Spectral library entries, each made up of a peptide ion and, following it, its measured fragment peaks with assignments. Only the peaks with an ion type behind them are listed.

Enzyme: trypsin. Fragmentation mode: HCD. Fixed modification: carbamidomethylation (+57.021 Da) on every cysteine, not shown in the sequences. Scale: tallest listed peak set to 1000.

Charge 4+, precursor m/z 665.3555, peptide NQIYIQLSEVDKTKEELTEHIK
101.071; 120 <immonium Q>
110.072; 191 <immonium H>
129.102; 241 <y1-H2O>
136.076; 798 <immonium Y>
147.113; 159 <y1>
214.155; 140 <internal QI-CO>
226.082; 494 <b2-NH3>
242.150; 308 <internal QI>
243.109; 968 <b2>
249.160; 1000 <internal IY-CO>
260.197; 131 <y2>
277.155; 541 <internal IY>
356.193; 342 <b3>
397.256; 185 <y3>
405.213; 233 <internal QIY>
519.256; 133 <b4>
627.346; 124 <y5>
678.379; 115 <y11++>
740.431; 120 <y6>
785.428; 154 <y13++>
849.952; 114 <y14++>
869.475; 145 <y7>
893.463; 506 <y15++>
941.493; 132 <y16-NH3++>
950.007; 443 <y16++>
998.517; 192 <y8>
1005.525; 324 <y17-NH3++>
1014.034; 226 <y17++>
1070.581; 184 <y18++>
1227.659; 142 <y10>
Estimated probability: 0.99